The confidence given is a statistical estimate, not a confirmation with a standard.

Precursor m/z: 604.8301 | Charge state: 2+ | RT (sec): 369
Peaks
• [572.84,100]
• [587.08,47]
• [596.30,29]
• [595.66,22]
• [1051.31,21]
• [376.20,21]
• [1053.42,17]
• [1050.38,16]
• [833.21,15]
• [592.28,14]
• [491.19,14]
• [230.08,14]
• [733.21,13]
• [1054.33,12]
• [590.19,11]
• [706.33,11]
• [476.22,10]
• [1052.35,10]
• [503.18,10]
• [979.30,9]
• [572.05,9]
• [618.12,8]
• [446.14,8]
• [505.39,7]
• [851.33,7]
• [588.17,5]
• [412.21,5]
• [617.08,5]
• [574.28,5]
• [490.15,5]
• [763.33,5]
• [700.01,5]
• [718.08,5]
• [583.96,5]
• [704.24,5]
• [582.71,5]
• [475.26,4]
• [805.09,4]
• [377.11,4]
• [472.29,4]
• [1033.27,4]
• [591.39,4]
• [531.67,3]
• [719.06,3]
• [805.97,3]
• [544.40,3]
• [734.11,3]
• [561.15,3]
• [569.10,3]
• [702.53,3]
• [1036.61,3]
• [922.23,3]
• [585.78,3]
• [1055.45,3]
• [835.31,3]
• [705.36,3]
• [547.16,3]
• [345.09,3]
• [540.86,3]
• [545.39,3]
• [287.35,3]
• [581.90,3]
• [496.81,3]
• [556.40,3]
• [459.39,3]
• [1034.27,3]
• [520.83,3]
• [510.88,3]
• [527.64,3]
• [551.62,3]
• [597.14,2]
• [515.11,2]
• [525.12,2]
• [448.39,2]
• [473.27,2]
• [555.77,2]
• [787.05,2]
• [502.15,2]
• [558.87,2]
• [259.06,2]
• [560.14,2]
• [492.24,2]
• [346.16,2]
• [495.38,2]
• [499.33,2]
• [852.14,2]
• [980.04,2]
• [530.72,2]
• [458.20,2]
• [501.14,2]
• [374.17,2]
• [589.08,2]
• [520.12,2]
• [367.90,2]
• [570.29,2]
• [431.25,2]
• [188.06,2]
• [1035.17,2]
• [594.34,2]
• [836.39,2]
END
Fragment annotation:
- 376.20: y1
- 505.39: y2
- 706.33: y5
- 835.31: y6
- 374.17: b2
- 503.18: b3
- 590.19: b4
- 704.24: b6
- 833.21: b7
- 259.06: a1
- 475.26: a3
- 595.66: parent-H2O 2+
- 377.11: y1 isotope
- 836.39: y6 isotope
Peptide call: (+229.16)-GSESGGEK(+229.16)
How sure: fairly high, 95%
Modified residues: a TMT 6/10/11-plex tag on the N-terminus and a TMT 6/10/11-plex tag on K8 | Elemental formula: C44[13C]8H87N11[15N]2O19 | Matched intensity: 18% | Protein: Sal-like protein 2 (SALL2, Q9Y467) | Location: 787-794 | Organism: Homo sapiens | Measured neutral mass: 1207.646 Da

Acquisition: The origin of the sample is Homo sapiens. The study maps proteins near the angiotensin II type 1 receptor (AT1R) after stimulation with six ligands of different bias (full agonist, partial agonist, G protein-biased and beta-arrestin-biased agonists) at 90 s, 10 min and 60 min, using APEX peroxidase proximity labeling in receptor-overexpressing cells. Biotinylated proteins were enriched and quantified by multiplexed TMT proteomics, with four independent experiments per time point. Enzymatic digestion was performed using trypsin. Frag. method: CID. The fragment scans are low resolution (about ±0.5 m/z).